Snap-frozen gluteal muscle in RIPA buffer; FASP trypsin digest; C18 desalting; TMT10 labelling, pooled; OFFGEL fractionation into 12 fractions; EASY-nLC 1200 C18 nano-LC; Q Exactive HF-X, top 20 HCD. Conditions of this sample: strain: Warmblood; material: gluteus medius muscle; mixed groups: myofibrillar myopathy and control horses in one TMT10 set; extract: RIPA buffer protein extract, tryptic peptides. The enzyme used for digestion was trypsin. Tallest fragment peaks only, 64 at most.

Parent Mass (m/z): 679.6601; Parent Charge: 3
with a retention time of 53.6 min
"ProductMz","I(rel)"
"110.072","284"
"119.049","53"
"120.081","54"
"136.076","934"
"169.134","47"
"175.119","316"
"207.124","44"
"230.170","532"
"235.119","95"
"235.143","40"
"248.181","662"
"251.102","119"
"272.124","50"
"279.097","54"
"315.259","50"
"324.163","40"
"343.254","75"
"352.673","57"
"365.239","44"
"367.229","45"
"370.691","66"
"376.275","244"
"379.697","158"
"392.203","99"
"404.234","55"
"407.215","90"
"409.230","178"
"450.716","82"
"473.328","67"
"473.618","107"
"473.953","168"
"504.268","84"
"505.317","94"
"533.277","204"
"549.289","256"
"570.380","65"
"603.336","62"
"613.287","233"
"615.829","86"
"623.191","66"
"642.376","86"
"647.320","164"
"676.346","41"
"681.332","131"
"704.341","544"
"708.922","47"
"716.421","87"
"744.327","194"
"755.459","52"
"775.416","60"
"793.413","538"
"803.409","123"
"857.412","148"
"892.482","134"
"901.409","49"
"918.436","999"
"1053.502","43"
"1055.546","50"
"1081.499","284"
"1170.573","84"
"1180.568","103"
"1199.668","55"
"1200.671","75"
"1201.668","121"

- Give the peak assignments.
  y1 +R at 175.119, y3 +PH at 409.230, y5 +GM[Oxidation] at 613.287, y6 +M at 744.327, y7 +I at 857.412, b2 +[TMT6plex]-SS at 404.234, b3 +E at 533.277, b4 +N at 647.320, b5 +G at 704.341, b6 +V at 803.409, b7 +D at 918.436, b8 +Y at 1081.499, b9 +V at 1180.568, y3-NH3 at 392.203, y5-CH4SO at 549.289, y7-CH4SO at 793.413, y8-CH4SO at 892.482, y9-CH4SO at 1055.546, y10-CH4SO at 1170.573, b7-NH3 at 901.409, a5 at 676.346, a6 at 775.416, a8 at 1053.502, internal PH-CO at 207.124, internal PH at 235.119, internal DY-CO at 251.102, internal GVD at 272.124, internal DY at 279.097, imm. H at 110.072, imm. Y at 136.076, intact tag at 230.170

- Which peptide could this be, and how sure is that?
  - [TMT6plex]-SSENGVDYVIMGM[Oxidation]PHR (95%)

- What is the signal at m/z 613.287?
  It is y5 at m/z 613.287: the last 5 residues (GMPHR), charge 1+.

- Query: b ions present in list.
  b2, b3, b4, b5, b6, b7, b8 and b9.

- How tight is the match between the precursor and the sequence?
  A theoretical m/z of 679.6626 puts the error at -3.6 ppm.

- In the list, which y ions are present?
  y1, y3, y5, y6 and y7.